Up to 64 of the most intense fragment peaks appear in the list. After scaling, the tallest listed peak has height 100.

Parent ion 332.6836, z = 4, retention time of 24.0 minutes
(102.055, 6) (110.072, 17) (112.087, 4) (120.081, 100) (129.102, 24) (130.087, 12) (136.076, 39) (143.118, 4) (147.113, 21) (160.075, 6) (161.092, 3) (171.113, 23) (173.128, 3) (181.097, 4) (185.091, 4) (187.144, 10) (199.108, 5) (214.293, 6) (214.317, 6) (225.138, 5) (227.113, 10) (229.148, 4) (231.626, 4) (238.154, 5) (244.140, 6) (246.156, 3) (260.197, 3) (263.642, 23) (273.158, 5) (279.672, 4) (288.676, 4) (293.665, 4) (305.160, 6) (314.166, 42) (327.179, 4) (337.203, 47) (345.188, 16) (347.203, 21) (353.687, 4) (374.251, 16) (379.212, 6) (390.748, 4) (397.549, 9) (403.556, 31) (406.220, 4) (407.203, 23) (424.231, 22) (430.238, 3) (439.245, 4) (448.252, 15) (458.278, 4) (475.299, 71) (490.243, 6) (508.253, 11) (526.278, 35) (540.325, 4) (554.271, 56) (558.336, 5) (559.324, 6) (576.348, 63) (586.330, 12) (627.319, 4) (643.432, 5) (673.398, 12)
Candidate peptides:
1. TSRYFPTTARK	0.99
PTMs: none | Elemental formula: C59H94N18O17 | Calculated monoisotopic mass: 1326.7044 Da | Mass error: +0.6 ppm | Intensity explained: 64% | Cleavages seen: 7 of 10 | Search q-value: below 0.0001 | Taxon: Mus musculus | Precursor neutral mass: 1326.705 Da | Residues whose order the peaks leave open: T1-R3, A9-R10
Peaks accounted for: 147.11: y1; 374.25: y3; 475.30: y4; 238.15: y4²⁺; 576.35: y5; 288.68: y5²⁺; 673.40: y6; 337.20: y6²⁺; 225.14: y6³⁺; 345.19: b3; 508.25: b4; 129.10: y1-H2O; 130.09: y1-NH3; 229.15: y4-H2O²⁺; 558.34: y5-H2O; 559.32: y5-NH3; 279.67: y5-H2O²⁺; 327.18: b3-H2O; 490.24: b4-H2O; 161.09: a2; 171.11: int. PT-CO; 181.10: int. PT-H2O; 199.11: int. PT; 244.14: int. SR; 407.20: int. SRY; 430.24: int. TTAR; 554.27: int. SRYF; 112.09: immonium R-NH3; 120.08: immonium F; 136.08: immonium Y

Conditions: Organism(s): Mus musculus. Conditions of this sample: strain: C57BL/10J; extract: SDS lysate, MED FASP LysC and trypsin digest. Proteins were cut into peptides with trypsin. Acquisition: HCD on Q Exactive HF.